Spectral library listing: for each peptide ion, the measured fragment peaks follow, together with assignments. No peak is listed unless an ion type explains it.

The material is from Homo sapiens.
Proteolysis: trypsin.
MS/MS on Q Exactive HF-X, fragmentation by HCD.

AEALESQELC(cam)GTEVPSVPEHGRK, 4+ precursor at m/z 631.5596
(102.0551, 32) <immonium E>, (110.0713, 16) <immonium H>, (129.1024, 20) <y1-H2O>, (131.0820, 13) <GT-CO internal>, (133.0429, 51) <immonium C(cam)>, (157.1340, 15) <AL-CO internal>, (159.0771, 10) <GT internal>, (167.0815, 15) <PS-H2O internal>, (173.0919, 39) <a2>, (185.0919, 13) <PS internal>,
(185.1277, 13) <AL internal>, (201.0868, 74) <b2>, (216.0980, 19) <SQ internal>, (266.1490, 16) <VPS-H2O internal>, (270.1076, 16) <GTE-H2O internal>, (272.1243, 48) <b3>, (274.1218, 11) <LC(cam) internal>, (284.1590, 14) <VPS internal>, (288.1176, 16) <GTE internal>, (314.1680, 12) <EAL internal>,
(345.1401, 19) <ESQ internal>, (362.1992, 30) <y6(2+)>, (385.2072, 15) <b4>, (497.2921, 11) <y4>, (503.7744, 100) <y9(2+)>, (514.2473, 15) <b5>, (553.3105, 21) <y10(2+)>, (687.8538, 11) <y13-H2O(2+)>, (688.3541, 12) <y13-NH3(2+)>, (696.8690, 30) <y13(2+)>,
(706.3521, 18) <y6-NH3>, (723.3890, 90) <y6>, (767.8712, 18) <y14-H2O(2+)>, (776.8813, 37) <y14(2+)>, (833.4183, 18) <y15(2+)>, (858.3885, 21) <b8>, (888.9342, 10) <y16-H2O(2+)>, (1006.5408, 94) <y9>
Certainty: 0.99

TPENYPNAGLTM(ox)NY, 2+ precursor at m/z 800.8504
(136.0757, 100) <immonium Y>, (171.1122, 23) <a2>, (279.0961, 36) <y2-NH3>, (296.1234, 50) <y2>, (341.1472, 25) <PEN internal>, (363.1342, 24) <TM(ox)N internal>, (442.1938, 37) <b4>, (443.1568, 24) <y3>, (577.2642, 26) <a5>, (588.2346, 28) <b5-NH3>,
(605.2566, 72) <b5>, (816.3522, 39) <b7>, (944.4056, 27) <b9>, (1040.4670, 23) <b10-NH3>, (1057.4897, 35) <b10>, (1140.5193, 24) <b11-H2O>
Certainty: 0.99

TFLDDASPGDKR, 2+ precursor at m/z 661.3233
(120.0811, 11) <immonium F>, (175.1193, 15) <y1>, (221.1284, 100) <a2>, (249.1228, 58) <b2>, (303.2140, 48) <y2>, (344.1474, 9) <LDD internal>, (477.2365, 6) <b4>, (537.2634, 19) <y10(2+)>, (572.3173, 35) <y5>, (659.3433, 22) <y6>,
(730.3820, 19) <y7>, (845.4091, 22) <y8>, (960.4393, 46) <y9>, (1073.5239, 50) <y10>
Certainty: 0.99

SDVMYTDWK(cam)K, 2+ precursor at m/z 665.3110
(104.0532, 9) <immonium M>, (129.1020, 8) <y1-H2O>, (130.0860, 5) <y1-NH3>, (136.0758, 13) <immonium Y>, (147.1126, 9) <y1>, (159.0920, 8) <immonium W>, (175.0706, 12) <a2>, (203.0664, 43) <b2>, (203.1207, 23) <VM-CO internal>, (231.1165, 6) <VM internal>,
(267.1161, 8) <MY-CO internal>, (274.1395, 10) <a3>, (295.1109, 5) <MY internal>, (302.1341, 100) <b3>, (314.2182, 4) <y2-H2O>, (332.2292, 34) <y2>, (372.2036, 10) <WK(cam) internal>, (380.1459, 7) <YTD internal>, (433.1738, 12) <b4>, (449.2278, 5) <y6(2+)>,
(511.1822, 5) <MYTD internal>, (514.7482, 11) <y7(2+)>, (518.3084, 48) <y3>, (564.2811, 8) <y8(2+)>, (633.3364, 17) <y4>, (734.3862, 51) <y5>, (897.4434, 82) <y6>, (1028.4890, 54) <y7>, (1127.5636, 10) <y8>
Certainty: 0.90

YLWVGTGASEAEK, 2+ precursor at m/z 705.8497
(102.0551, 2) <immonium E>, (129.1024, 11) <y1-H2O>, (130.0863, 2) <y1-NH3>, (136.0755, 37) <immonium Y>, (147.1130, 6) <y1>, (159.0775, 4) <GT internal>, (159.0916, 91) <immonium W>, (249.1594, 51) <a2>, (258.1602, 33) <WV-CO internal>, (272.1770, 3) <LW-CO internal>,
(276.1558, 3) <y2>, (277.1541, 31) <b2>, (286.1556, 10) <WV internal>, (300.1691, 5) <LW internal>, (347.1909, 7) <y3>, (463.2332, 24) <b3>, (476.2374, 3) <y4>, (559.2607, 4) <y11-NH3(2+)>, (562.3032, 6) <b4>, (563.2649, 8) <y5>,
(634.3063, 3) <y6>, (691.3260, 14) <y7>, (792.3721, 13) <y8>, (831.3858, 9) <y9-H2O>, (849.3948, 100) <y9>, (930.4537, 6) <y10-H2O>, (948.4622, 42) <y10>, (1116.5400, 3) <y11-H2O>, (1134.5420, 24) <y11>
Certainty: 0.99